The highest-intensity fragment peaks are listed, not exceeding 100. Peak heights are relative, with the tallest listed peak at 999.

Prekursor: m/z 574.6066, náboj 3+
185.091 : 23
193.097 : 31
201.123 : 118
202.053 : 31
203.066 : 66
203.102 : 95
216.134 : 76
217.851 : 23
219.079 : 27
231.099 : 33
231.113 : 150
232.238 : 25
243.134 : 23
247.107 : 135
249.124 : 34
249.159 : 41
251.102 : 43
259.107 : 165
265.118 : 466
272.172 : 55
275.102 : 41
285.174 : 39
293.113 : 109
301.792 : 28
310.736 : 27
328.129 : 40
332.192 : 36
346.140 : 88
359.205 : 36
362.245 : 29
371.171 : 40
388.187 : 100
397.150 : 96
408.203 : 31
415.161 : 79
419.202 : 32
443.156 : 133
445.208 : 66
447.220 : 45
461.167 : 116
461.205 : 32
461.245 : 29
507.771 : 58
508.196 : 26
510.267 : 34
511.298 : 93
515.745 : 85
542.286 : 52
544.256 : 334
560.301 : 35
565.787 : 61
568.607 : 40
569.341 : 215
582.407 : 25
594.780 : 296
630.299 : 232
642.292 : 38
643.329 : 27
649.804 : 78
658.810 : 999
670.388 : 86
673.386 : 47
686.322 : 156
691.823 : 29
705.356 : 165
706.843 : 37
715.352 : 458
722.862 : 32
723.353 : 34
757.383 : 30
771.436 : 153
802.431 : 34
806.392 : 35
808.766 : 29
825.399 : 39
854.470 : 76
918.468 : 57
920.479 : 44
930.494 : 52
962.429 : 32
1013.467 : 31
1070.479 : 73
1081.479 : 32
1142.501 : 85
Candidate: EYLGATGGMRPQGGGDR
Conf.: firm, 99%
Modified residues: none
Elemental formula: C70H112N24O25S
Calculated mass: 1720.7951 Da
Error: +1.7 ppm
From protein: Protease IV (sppA, Q8KBY8)
Residues: 283-299
Organism: Chlorobaculum tepidum
Fragment ions: 658.810 is y14 2+, 265.118 is a2, 715.352 is y15 2+, 544.256 is y11 2+, 594.780 is y12 2+, 630.299 is y13 2+, 686.322 is y7, 293.113 is b2, 388.187 is b3-H2O, 515.745 is y10 2+, 649.804 is y14-H2O 2+, 1070.479 is y11-NH3, 445.208 is b4-H2O, 275.102 is b2-H2O, 568.607 is p-H2O 3+, 825.399 is y8-NH3, 706.843 is y15-NH3 2+, 1013.467 is y10-NH3
Looks chimeric with: TEM(ox)TTPLSPR, 2+, precursor 574.78. Ions: 231.099 is b2, 272.172 is y2, 359.205 is y3, 569.341 is y5, 670.388 is y6, 771.436 is y7, 918.468 is y8

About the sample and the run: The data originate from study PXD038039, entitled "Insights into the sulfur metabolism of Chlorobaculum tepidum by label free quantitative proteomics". Biological source: Chlorobaculum tepidum TLS. Experimental condition: material: whole cell lysate; time: 40 hours post incubation. The peptides come from proteins digested with trypsin. The fragmentation method was HCD.